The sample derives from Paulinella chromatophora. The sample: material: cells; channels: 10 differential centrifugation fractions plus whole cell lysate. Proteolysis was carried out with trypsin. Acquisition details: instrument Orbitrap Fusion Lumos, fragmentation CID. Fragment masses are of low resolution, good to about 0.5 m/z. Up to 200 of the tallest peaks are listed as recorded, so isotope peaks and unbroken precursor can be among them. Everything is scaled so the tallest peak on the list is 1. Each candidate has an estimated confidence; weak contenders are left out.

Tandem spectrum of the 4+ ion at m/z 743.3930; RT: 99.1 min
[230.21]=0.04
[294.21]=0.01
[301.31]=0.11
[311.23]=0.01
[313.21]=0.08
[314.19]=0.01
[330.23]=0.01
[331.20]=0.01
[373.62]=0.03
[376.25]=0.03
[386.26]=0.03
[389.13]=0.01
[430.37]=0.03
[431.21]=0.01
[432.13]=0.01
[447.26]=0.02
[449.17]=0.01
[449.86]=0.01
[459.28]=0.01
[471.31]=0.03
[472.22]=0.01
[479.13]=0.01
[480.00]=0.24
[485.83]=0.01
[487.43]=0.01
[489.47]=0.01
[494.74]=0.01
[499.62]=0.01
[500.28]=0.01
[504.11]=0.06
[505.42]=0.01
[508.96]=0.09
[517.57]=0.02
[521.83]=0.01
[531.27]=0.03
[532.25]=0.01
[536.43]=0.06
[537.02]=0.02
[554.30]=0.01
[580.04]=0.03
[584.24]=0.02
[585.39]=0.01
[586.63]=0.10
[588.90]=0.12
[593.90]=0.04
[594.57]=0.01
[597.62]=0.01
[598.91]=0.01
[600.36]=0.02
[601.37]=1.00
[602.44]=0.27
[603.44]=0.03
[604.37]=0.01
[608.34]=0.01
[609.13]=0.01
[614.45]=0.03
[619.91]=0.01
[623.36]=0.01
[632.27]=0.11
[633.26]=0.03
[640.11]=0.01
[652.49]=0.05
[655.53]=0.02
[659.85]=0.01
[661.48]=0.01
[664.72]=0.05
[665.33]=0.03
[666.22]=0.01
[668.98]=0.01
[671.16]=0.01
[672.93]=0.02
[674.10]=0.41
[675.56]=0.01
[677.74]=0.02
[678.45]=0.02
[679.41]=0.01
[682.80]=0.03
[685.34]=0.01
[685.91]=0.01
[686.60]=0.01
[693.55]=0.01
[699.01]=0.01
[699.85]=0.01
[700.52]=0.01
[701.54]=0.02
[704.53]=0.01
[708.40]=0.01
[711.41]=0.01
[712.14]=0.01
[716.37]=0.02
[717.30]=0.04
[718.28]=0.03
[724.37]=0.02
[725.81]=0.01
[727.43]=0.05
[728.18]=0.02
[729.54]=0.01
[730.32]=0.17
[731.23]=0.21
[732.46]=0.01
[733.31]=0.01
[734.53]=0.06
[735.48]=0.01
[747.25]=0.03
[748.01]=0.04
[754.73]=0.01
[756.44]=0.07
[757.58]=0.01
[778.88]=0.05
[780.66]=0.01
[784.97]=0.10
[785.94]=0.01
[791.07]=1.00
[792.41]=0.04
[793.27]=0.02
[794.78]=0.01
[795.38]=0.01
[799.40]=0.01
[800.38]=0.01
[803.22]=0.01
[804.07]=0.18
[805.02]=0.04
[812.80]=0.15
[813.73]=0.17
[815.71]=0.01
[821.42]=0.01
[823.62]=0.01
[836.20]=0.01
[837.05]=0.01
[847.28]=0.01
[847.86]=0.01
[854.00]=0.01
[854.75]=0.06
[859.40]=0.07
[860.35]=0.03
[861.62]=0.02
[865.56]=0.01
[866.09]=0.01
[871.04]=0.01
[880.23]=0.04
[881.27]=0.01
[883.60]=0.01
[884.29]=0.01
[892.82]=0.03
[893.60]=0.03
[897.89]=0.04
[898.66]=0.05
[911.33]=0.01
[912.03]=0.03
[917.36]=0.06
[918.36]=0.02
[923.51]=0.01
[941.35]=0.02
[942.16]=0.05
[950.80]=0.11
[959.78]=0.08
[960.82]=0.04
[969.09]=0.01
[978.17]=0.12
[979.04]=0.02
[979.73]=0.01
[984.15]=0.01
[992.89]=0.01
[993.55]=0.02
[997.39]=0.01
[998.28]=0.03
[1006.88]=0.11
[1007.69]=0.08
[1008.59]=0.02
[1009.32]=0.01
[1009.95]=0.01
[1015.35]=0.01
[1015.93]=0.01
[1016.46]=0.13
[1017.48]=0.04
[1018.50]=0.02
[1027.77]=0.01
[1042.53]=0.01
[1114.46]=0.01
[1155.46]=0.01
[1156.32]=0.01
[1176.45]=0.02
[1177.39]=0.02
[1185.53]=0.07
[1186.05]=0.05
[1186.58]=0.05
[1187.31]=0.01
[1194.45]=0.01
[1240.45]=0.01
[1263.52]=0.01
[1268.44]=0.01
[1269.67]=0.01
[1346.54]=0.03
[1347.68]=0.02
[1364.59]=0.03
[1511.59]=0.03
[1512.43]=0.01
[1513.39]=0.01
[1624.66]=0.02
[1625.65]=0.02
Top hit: [TMT6plex]-DGETIN[Deamidated]GVC[Carbamidomethyl]STFLC[Carbamidomethyl]DIK[TMT6plex]PGAK[TMT6plex] 90%
PTMs: a TMT 6/10/11-plex tag on the N-terminus, deamidation on N6, carbamidomethylation on C9, carbamidomethylation on C14, a TMT 6/10/11-plex tag on K17 and a TMT 6/10/11-plex tag on K21
Precursor error: -0.6 ppm
Matched intensity: 47%
Measured neutral mass: 2969.543 Da
Order taken from the database: D1-E3, T4-G7, P18-A20
Identified fragments:
  301.31 y4++
  376.25 y1+
  480.00 y5++
  508.96 b8++
  531.27 b3+
  532.25 b3+ 13C
  588.90 b9++
  593.90 y7++
  601.37 y4+
  602.44 y4+ 13C
  632.27 b4+ or b10++
  674.10 y8++ or b11-H2O++
  682.80 b11++
  727.43 b5-H2O+
  730.32 y9++
  756.44 b12++
  804.07 y10++ or b13-H2O++
  812.80 b13++
  854.75 y11++
  897.89 y12++
  917.36 b7+
  918.36 b7+ 13C
  950.80 b15++
  978.17 y13++
  1006.88 b16++
  1016.46 b8+
  1017.48 b8+ 13C
  1176.45 b9+
  1177.39 b9+ 13C
  1185.53 b17++
  1364.59 b11+
  1511.59 b12+
  1512.43 b12+ 13C